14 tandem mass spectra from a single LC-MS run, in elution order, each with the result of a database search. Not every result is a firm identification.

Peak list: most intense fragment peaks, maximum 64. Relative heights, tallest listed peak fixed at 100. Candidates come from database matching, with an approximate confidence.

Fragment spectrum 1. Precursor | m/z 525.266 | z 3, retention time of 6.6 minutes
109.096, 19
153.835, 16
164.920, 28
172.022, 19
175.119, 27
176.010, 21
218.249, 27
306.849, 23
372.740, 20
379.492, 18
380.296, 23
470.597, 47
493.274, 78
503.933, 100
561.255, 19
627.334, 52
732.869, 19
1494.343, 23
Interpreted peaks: none
Likeliest peptide: none found

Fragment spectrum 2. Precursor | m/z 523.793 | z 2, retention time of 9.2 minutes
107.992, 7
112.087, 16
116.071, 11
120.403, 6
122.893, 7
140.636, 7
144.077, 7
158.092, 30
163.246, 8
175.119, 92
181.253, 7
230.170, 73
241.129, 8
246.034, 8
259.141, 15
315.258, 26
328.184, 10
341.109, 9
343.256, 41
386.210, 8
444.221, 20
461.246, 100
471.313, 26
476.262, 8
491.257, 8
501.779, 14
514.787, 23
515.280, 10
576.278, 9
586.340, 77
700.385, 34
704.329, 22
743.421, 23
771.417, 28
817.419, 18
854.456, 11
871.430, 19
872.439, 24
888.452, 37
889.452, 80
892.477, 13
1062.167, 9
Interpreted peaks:
175.119 y1
461.246 y4
576.278 y5
704.329 y6
343.256 b1
471.313 b2
586.340 b3
700.385 b4
771.417 b5
158.092 y1-NH3
259.141 y2-NH3
444.221 y4-NH3
854.456 b6-H2O
315.258 a1
743.421 a5
514.787 precursor-H2O++
515.280 precursor-NH3++
112.087 R-NH3 immonium
230.170 tag ion
Likeliest peptide: [TMT6plex]-IQDNATR - high

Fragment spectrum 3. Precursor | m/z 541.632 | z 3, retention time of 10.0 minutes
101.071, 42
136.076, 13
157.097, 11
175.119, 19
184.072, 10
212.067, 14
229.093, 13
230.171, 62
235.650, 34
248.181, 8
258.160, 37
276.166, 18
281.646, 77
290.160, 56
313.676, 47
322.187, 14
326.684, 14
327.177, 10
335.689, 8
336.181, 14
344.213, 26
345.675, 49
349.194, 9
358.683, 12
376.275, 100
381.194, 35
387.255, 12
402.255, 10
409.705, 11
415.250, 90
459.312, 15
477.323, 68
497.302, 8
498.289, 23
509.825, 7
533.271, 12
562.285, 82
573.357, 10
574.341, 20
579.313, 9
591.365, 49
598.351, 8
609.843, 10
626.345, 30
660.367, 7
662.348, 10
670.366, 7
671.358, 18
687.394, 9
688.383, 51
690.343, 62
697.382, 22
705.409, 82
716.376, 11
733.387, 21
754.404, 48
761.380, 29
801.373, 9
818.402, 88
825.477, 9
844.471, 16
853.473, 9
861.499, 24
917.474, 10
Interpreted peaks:
376.275 y1
477.323 y2
591.365 y3
705.409 y4
861.499 y6
344.213 b1
415.250 b2
562.285 b3
690.343 b4
761.380 b5
818.402 b6
917.474 b7
459.312 y2-H2O
573.357 y3-H2O
574.341 y3-NH3
687.394 y4-H2O
688.383 y4-NH3
844.471 y6-NH3
498.289 b3-CH4SO
626.345 b4-CH4SO
697.382 b5-CH4SO
754.404 b6-CH4SO
801.373 b6-NH3
853.473 b7-CH4SO
387.255 a2
662.348 a4
733.387 a5
157.097 internal GV
229.093 internal NN
101.071 Q immonium
230.171 tag ion
Likeliest peptide: [TMT6plex]-NAM[Oxidation]QAGVNNTK[TMT6plex] via the M+1 peak - high

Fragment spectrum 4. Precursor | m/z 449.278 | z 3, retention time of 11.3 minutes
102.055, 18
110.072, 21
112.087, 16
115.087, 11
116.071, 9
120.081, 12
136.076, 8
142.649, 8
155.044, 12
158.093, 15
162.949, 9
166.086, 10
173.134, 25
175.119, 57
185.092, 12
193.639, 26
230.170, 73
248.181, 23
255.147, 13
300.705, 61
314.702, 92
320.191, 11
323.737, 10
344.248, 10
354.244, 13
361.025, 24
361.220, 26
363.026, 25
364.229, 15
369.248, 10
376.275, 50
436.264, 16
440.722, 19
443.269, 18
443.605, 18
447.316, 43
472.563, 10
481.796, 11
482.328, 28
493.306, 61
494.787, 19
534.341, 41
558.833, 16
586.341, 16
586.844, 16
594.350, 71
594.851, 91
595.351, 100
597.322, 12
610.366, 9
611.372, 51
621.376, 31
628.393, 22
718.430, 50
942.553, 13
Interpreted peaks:
376.275 y1
447.316 y2
534.341 y3
621.376 y4
718.430 y5
193.639 b1++
628.393 b3
314.702 b3++
942.553 y7-H2O
482.328 b2-NH3
611.372 b3-NH3
443.269 precursor-H2O+++
443.605 precursor-NH3+++
102.055 E immonium
112.087 R-NH3 immonium
230.170 tag ion
Likeliest peptide: [TMT6plex]-RLEPSSAK[TMT6plex] - high

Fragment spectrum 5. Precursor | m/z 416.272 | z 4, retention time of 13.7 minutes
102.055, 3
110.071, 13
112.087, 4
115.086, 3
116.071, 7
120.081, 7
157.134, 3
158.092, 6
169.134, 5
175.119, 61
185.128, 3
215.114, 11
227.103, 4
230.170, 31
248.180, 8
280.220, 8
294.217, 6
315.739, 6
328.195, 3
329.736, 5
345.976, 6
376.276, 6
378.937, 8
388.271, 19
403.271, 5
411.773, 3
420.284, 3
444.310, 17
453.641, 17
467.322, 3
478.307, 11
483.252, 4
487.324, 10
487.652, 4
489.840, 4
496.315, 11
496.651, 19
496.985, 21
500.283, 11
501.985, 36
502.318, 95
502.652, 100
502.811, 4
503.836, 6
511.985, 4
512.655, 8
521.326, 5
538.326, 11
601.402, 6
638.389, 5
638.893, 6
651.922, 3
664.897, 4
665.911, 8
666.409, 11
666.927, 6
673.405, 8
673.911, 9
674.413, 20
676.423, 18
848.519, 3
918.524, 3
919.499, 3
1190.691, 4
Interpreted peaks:
175.119 y1
500.283 y4
502.811 y6++
538.326 y7++
294.217 b1++
329.736 b2++
403.271 b3++
388.271 b4+++
453.641 b6+++
496.651 b7+++
158.092 y1-NH3
483.252 y4-NH3
411.773 precursor-H2O++++
102.055 E immonium
112.087 R-NH3 immonium
120.081 F immonium
230.170 tag ion
496.985 b7+++ 13C
Likeliest peptide: [TMT6plex]-K[TMT6plex]AFK[TMT6plex]PVER - high

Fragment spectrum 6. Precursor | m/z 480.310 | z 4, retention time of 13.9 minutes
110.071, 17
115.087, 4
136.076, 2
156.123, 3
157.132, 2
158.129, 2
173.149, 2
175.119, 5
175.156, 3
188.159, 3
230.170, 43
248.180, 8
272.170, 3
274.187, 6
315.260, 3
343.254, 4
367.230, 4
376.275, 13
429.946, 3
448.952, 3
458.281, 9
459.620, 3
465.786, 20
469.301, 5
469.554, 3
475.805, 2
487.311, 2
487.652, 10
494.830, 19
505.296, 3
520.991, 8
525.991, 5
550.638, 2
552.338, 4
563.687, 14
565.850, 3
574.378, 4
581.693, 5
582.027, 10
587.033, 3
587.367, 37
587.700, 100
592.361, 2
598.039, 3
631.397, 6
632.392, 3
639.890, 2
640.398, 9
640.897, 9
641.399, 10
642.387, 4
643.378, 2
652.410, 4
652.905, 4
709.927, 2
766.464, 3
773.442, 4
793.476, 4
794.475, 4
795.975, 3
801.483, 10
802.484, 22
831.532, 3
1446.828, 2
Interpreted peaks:
376.275 y1
574.378 y3
631.397 y4
494.830 y5++
552.338 y6++
487.652 y7+++
525.991 y8+++
343.254 b1
458.281 b2
465.786 b4++
429.946 b5+++
448.952 b6+++
315.260 a1
475.805 precursor-H2O++++
230.170 tag ion
Likeliest peptide: [TMT6plex]-IDK[TMT6plex]DK[TMT6plex]GPTK[TMT6plex] - high

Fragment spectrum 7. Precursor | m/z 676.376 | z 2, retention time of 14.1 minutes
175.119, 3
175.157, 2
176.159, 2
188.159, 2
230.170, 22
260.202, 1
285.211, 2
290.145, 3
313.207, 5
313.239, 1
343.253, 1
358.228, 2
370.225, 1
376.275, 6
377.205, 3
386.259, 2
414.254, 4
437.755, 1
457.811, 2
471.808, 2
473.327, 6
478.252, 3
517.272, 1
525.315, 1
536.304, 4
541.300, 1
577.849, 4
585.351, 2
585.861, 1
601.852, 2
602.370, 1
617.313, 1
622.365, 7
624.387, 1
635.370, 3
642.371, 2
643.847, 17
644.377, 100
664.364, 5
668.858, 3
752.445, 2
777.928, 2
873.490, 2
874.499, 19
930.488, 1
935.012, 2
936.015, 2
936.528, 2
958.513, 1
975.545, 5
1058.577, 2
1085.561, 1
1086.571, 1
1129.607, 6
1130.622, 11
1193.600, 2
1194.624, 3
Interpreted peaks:
376.275 y1
536.304 y2
664.364 y3
874.499 y5
437.755 y5++
975.545 y6
377.205 b1
478.252 b2
958.513 y6-NH3
414.254 b2-CH4SO
624.387 b4-CH4SO
752.445 b5-CH4SO
644.377 precursor-CH4SO++
230.170 tag ion
Likeliest peptide: [TMT6plex]-M[Oxidation]TPIQC[Carbamidomethyl]K[TMT6plex] - moderate

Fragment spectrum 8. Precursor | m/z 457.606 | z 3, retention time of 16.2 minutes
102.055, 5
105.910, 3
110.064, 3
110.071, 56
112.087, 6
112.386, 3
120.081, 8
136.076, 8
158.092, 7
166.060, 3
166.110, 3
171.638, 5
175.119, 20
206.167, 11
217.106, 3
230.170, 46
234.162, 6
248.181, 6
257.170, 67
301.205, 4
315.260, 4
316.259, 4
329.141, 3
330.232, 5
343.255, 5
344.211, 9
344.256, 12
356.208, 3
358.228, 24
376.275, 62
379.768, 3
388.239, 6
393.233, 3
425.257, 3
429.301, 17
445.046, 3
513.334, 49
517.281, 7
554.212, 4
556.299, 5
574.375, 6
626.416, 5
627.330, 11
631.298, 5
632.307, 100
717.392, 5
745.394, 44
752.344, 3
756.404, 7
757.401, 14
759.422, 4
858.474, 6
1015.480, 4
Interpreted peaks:
376.275 y1
513.334 y2
257.170 y2++
626.416 y3
301.205 b1
388.239 b2
517.281 b3
632.307 b4
745.394 b5
858.474 b6
717.392 a5
102.055 E immonium
110.071 H immonium
230.170 tag ion
Likeliest peptide: [TMT6plex]-ASEDLIHK[TMT6plex] - high

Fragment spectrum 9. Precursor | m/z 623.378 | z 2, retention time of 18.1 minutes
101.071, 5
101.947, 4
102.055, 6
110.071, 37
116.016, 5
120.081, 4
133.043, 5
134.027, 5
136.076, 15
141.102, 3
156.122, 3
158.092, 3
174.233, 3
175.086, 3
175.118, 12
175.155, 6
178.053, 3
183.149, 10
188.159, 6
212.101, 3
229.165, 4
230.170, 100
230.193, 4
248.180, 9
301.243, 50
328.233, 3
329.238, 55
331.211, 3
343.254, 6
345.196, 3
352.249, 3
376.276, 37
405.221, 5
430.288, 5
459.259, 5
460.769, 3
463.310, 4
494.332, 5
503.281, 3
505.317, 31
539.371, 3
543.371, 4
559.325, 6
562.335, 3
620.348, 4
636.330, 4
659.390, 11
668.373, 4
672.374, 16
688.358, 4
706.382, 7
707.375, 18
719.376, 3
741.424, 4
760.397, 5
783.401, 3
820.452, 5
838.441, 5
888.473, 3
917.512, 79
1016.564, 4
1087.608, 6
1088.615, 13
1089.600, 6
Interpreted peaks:
376.276 y1
505.317 y2
620.348 y3
707.375 y4
820.452 y5
917.512 y6
459.259 y6++
329.238 b1
539.371 b3
741.424 b5
301.243 a1
102.055 E immonium
230.170 tag ion
Likeliest peptide: [TMT6plex]-VPISDEK[TMT6plex] - high

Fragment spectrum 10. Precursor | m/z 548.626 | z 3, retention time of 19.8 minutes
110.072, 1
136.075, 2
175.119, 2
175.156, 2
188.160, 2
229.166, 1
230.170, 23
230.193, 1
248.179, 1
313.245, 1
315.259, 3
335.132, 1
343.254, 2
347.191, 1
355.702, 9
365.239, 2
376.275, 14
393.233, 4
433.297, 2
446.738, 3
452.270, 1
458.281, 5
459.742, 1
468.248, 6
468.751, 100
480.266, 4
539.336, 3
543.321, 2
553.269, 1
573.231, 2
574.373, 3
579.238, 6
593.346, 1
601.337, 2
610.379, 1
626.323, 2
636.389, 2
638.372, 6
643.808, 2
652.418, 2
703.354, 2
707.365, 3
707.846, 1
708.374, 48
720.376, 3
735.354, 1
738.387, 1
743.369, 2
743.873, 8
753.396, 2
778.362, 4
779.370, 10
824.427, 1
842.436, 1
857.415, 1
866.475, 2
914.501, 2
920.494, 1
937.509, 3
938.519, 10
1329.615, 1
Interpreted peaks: none
Likeliest peptide: unassigned

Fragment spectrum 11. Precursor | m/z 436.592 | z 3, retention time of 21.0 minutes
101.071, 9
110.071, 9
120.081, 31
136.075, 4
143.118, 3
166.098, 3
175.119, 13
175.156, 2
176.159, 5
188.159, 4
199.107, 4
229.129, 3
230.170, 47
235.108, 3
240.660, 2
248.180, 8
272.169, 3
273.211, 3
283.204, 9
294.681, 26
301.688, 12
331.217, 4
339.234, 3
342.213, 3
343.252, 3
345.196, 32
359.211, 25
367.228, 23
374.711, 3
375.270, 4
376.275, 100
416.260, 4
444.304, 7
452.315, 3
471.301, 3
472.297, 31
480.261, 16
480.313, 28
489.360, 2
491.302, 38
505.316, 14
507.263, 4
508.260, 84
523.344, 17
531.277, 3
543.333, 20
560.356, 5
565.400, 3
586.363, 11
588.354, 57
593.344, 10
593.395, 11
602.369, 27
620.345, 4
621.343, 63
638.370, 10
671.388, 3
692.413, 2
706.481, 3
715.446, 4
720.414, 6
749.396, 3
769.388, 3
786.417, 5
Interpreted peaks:
376.275 y1
491.302 y2
588.354 y3
294.681 y3++
345.196 b1
508.260 b2
621.343 b3
720.414 b4
480.261 a2
593.344 a3
692.413 a4
136.075 Y immonium
230.170 tag ion
Likeliest peptide: [TMT6plex]-DYIVPDK[TMT6plex] - high

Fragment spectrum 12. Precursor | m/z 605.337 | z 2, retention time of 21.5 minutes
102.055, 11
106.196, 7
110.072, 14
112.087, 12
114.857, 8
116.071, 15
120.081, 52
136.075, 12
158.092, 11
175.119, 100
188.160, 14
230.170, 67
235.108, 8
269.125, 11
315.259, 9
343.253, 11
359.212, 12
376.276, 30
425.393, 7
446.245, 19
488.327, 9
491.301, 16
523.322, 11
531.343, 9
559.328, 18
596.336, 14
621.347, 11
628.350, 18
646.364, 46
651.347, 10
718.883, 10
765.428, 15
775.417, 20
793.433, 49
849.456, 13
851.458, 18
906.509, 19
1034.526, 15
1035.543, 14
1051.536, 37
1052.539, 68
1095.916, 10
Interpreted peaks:
175.119 y1
651.347 y5
851.458 y7
359.212 b1
446.245 b2
559.328 b3
646.364 b4
793.433 b5
906.509 b6
1035.543 b7
158.092 y1-NH3
628.350 b4-H2O
775.417 b5-H2O
531.343 a3
596.336 precursor-H2O++
235.108 internal SF
102.055 E immonium
112.087 R-NH3 immonium
120.081 F immonium
230.170 tag ion
Likeliest peptide: [TMT6plex]-ESISFIER - high

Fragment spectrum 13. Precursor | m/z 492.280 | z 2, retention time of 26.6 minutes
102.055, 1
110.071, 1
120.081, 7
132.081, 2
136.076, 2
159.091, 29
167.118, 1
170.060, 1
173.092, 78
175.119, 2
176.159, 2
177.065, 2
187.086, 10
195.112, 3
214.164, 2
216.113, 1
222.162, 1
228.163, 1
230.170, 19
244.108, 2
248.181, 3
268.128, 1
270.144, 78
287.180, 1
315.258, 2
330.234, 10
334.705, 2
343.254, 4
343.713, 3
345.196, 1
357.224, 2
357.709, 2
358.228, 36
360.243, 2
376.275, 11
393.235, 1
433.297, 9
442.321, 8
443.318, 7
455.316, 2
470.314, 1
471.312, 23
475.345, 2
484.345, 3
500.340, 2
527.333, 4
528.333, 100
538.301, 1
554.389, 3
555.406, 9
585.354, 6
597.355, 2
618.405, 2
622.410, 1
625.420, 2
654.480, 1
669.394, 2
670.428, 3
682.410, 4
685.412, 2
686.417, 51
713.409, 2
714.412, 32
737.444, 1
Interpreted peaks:
173.092 y2
270.144 y3
358.228 b1
471.312 b2
528.333 b3
714.412 b4
330.234 a1
443.318 a2
500.340 a3
686.417 a4
167.118 internal PP-CO
195.112 internal PP
216.113 internal GW-CO
244.108 internal GW
159.091 W immonium
230.170 tag ion
Likeliest peptide: [TMT6plex]-QLGWPPG - very low

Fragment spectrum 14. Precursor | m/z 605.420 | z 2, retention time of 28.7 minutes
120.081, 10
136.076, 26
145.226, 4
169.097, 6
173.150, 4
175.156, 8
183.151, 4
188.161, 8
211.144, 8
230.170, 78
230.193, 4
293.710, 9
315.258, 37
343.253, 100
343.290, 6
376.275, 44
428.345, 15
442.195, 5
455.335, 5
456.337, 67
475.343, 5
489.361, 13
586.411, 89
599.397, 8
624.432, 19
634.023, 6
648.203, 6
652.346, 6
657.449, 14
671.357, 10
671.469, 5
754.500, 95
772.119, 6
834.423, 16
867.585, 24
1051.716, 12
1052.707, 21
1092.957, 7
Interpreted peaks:
376.275 y1
489.361 y2
586.411 y3
657.449 y4
754.500 y5
867.585 y6
343.253 b1
456.337 b2
624.432 b4
315.258 a1
428.345 a2
169.097 internal PA
211.144 internal LP
230.170 tag ion
Likeliest peptide: [TMT6plex]-ILPAPLK[TMT6plex] - moderate; or [TMT6plex]-LLPAPLK[TMT6plex] - very low
These differ only by I and L, which have the same mass.

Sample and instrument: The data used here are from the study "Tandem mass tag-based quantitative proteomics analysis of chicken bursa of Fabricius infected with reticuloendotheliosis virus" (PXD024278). The sample comes from Gallus gallus. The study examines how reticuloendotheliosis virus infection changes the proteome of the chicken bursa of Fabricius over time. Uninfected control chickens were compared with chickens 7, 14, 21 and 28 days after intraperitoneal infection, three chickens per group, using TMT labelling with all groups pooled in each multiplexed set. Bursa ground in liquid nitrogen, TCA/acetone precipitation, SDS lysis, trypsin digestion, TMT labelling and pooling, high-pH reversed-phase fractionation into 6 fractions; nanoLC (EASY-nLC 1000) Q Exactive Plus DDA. Recorded for this sample: strain: specific-pathogen-free chicken; material: bursa of Fabricius; fraction: 8. Protease for the digest: trypsin. Spectra from Q Exactive Plus, fragmentation method HCD.